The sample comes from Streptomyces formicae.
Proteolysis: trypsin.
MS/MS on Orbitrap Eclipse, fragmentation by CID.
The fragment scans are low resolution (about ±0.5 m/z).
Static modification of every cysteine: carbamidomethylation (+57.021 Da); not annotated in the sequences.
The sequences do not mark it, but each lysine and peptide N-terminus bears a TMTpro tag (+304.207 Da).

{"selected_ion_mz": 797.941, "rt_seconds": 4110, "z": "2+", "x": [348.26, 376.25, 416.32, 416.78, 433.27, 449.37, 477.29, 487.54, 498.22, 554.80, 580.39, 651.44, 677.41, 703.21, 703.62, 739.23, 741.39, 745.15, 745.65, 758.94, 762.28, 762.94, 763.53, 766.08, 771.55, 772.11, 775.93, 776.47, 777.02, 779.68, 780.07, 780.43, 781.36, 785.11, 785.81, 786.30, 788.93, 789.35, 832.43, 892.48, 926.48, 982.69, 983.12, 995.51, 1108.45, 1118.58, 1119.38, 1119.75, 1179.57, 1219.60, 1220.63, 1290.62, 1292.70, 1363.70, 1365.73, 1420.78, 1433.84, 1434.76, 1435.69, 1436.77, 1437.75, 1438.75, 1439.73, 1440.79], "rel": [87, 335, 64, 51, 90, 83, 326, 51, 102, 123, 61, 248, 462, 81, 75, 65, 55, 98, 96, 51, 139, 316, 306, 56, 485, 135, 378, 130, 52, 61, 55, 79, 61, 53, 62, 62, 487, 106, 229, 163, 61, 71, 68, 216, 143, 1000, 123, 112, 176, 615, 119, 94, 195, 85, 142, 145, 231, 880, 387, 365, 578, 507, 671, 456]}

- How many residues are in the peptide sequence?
  Its length is 11 residues.

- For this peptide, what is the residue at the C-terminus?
  That is arginine (R).

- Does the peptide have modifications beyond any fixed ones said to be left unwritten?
  No, there is none to report.

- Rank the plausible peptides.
  #1 ATPEEYLAIQR, 99%

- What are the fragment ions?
  1118.58: y9, 1219.60: y10, 788.93: precursor-H2O++, 376.25: b1, 477.29: b2, 763.53: y6, 832.43: b5, 995.51: b6, 1292.70: b9, 1179.57: b8, 892.48: y7, 1420.78: b10, 1108.45: b7, 1119.38: y9 isotope, 1220.63: y10 isotope, 348.26: a1, 449.37: a2, 416.32: y3

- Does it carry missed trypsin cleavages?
  None.

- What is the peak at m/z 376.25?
  The peak at m/z 376.25 is assigned to b1, which represents the first residue (A), charge 1+.

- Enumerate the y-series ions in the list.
  y3, y6, y7, y9 and y10.